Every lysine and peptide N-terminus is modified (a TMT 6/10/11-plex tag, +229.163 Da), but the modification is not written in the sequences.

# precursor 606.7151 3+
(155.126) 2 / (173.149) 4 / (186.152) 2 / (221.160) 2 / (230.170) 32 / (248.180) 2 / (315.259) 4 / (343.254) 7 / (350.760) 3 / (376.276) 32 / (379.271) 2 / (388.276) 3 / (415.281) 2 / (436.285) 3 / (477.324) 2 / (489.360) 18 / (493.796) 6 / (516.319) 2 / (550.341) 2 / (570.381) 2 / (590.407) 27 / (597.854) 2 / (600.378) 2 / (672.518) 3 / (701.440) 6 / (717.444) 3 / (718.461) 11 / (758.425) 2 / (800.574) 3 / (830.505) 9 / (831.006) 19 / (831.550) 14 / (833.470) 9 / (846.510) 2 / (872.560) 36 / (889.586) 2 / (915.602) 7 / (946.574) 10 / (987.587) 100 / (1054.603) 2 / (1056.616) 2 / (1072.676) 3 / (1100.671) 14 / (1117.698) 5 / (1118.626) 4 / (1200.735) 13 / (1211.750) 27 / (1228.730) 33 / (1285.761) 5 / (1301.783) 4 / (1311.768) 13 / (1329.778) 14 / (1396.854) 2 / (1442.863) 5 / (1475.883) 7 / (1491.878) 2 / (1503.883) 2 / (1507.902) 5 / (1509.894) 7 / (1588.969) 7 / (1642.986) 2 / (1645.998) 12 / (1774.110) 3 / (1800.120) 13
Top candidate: LKGDDLQTIK, probability 0.99
Modifications: only the fixed ones
Elemental formula: C73[13C]12H147N16[15N]3O23
Monoisotopic mass: 1817.1231 Da
Matched intensity: 69%
Cleavages seen: 9 of 9
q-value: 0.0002
Residues whose order the peaks leave open: none
Matched peaks:
(155.126) 2 (?) / (173.149) 4 (?) / (186.152) 2 (?) / (221.160) 2 (?) / (230.170) 32 (tag ion) / (248.180) 2 (?) / (315.259) 4 (a1+) / (343.254) 7 (b1+) / (350.760) 3 (b2++) / (376.276) 32 (y1+) / (379.271) 2 (b3++) / (388.276) 3 (?) / (415.281) 2 (?) / (436.285) 3 (?) / (477.324) 2 (?) / (489.360) 18 (y2+) / (493.796) 6 (?) / (516.319) 2 (?) / (550.341) 2 (?) / (570.381) 2 (?) / (590.407) 27 (y3+) / (597.854) 2 (?) / (600.378) 2 (?) / (672.518) 3 (a2+) / (701.440) 6 (y4-NH3+) / (717.444) 3 (?) / (718.461) 11 (y4+) / (758.425) 2 (?) / (800.574) 3 (?) / (830.505) 9 (?) / (831.006) 19 (?) / (831.550) 14 (y5+) / (833.470) 9 (?) / (846.510) 2 (?) / (872.560) 36 (b4+) / (889.586) 2 (?) / (915.602) 7 (?) / (946.574) 10 (y6+) / (987.587) 100 (b5+) / (1054.603) 2 (?) / (1056.616) 2 (?) / (1072.676) 3 (a6+) / (1100.671) 14 (b6+) / (1117.698) 5 (?) / (1118.626) 4 (y8+) / (1200.735) 13 (a7+) / (1211.750) 27 (?) / (1228.730) 33 (b7+) / (1285.761) 5 (?) / (1301.783) 4 (a8+) / (1311.768) 13 (b8-H2O+) / (1329.778) 14 (b8+) / (1396.854) 2 (?) / (1442.863) 5 (b9+) / (1475.883) 7 (y9+) / (1491.878) 2 (?) / (1503.883) 2 (?) / (1507.902) 5 (?) / (1509.894) 7 (?) / (1588.969) 7 (?) / (1642.986) 2 (?) / (1645.998) 12 (?) / (1774.110) 3 (?) / (1800.120) 13 (?)

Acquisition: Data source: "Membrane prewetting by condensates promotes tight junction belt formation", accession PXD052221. The sample was obtained from Canis lupus familiaris. The sample: strain: MDCK-II. The protease here was trypsin. The spectra were recorded on Orbitrap Fusion Lumos.